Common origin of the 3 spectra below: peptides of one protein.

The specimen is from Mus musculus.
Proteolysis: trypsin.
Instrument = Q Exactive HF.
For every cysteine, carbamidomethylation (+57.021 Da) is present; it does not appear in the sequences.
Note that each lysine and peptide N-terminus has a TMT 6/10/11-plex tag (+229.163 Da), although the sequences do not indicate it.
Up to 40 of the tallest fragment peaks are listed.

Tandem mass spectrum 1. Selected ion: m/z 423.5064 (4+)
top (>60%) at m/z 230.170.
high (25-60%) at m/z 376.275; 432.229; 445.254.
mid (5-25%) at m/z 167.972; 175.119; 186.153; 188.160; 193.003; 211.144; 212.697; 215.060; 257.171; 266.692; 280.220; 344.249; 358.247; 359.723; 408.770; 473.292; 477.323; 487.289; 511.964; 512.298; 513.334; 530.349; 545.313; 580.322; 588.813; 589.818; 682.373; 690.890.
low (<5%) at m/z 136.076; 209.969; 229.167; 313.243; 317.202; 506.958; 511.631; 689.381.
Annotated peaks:
tag ion 230.170
y1 376.275
y2^2 266.692
b4^2 487.289
b6^2 580.322
b2^2 358.247
y4^2 359.723
Peptide: KQEEADRK [98%]

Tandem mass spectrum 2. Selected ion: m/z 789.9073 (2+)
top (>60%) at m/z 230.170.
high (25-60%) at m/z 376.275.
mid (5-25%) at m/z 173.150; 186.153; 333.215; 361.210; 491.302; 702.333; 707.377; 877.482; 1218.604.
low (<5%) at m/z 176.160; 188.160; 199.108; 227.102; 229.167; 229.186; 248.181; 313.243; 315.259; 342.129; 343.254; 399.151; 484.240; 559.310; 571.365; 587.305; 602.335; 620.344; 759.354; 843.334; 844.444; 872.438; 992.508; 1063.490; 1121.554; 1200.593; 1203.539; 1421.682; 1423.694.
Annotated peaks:
tag ion 230.170
y1 376.275
b1 361.210
a1 333.215
y6 877.482
b4 702.333
y9 1218.604
y4 707.377
y2 491.302
int(PED) 342.129
int(PE) 227.102
b5 759.354
y3 620.344
y7 992.508
int(PE-28) 199.108
b3 587.305
int(PEDG) 399.151
a6 844.444
b9 1203.539
a3 559.310
b6 872.438
y9-18 1200.593
y8 1121.554
y3-18 602.335
Peptide: MPEDGLSEDK [99%]

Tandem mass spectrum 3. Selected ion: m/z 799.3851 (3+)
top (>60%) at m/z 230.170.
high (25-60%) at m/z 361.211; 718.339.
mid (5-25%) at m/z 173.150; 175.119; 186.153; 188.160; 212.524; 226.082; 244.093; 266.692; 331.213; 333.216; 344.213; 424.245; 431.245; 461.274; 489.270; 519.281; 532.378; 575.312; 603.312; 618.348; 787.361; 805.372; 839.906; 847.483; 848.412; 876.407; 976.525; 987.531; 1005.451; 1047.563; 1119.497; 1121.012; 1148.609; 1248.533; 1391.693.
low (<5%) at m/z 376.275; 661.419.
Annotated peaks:
tag ion 230.170
b4 718.339
b1 361.211
y1 175.119
b2 489.270
y5^2 424.245
a1 333.216
b5 805.372
b7 1005.451
b6 876.407
y5 847.483
y2^2 266.692
y2 532.378
int(EN-18) 226.082
b3 603.312
a3 575.312
y10 1391.693
b8 1119.497
int(EN) 244.093
y7 1047.563
a6 848.412
y8 1148.609
a2 461.274
y13^2 839.906
b5-18 787.361
b9 1248.533
y3^2 331.213
y6 976.525
y3 661.419
Peptide: MQNDSAENETAEGEEKR [99%]

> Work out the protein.
Caldesmon 1 (Cald1, E9QA15).

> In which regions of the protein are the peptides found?
MQNDSAENETAEGEEKR (137-153), KQEEADRK (563-570), MPEDGLSEDK (598-607).

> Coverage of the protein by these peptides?
5%, that is 35 of 768 residues.